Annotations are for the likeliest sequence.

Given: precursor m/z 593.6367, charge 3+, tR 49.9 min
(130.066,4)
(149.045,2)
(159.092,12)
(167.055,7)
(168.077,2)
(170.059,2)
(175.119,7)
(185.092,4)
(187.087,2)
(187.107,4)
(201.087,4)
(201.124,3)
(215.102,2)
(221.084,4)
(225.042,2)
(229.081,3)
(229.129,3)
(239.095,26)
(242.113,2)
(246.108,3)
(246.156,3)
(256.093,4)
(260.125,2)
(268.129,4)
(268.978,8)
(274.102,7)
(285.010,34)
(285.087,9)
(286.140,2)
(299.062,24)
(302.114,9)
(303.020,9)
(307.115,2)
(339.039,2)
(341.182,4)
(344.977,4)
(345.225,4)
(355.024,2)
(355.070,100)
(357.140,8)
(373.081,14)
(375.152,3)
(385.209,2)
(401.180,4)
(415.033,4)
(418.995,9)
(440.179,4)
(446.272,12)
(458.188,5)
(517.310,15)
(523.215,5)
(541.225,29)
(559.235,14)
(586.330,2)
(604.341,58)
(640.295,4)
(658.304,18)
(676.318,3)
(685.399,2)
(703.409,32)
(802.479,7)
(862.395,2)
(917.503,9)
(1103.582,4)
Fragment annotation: 175.119 y1 +R, 246.156 y2 +A, 345.225 y3 +V, 446.272 y4 +T, 517.310 y5 +A, 604.341 y6 +S, 703.409 y7 +V, 802.479 y8 +V, 917.503 y9 +D, 1103.582 y10 +W, 274.102 b2 +(cam)-DT, 375.152 b3 +T, 676.318 b6 +TTV, 862.395 b7 +W, 229.129 y2-NH3, 586.330 y6-H2O, 685.399 y7-H2O, 256.093 b2-H2O, 357.140 b3-H2O, 458.188 b4-H2O, 559.235 b5-H2O, 658.304 b6-H2O, 246.108 a2, 242.113 int. SAT-H2O, 260.125 int. SAT, 401.180 int. VWD, 159.092 Imm-W
Leading candidate: (cam)-DTTTTVWDVVSATVAR, fair

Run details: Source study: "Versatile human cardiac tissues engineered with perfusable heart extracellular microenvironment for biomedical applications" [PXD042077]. The sample was sourced from Sus scrofa domesticus. Experimental condition: material: decellularized heart extracellular matrix hydrogel. Enzyme used for proteolysis: trypsin. Instrument used: Q Exactive HF. Fragmentation used: HCD.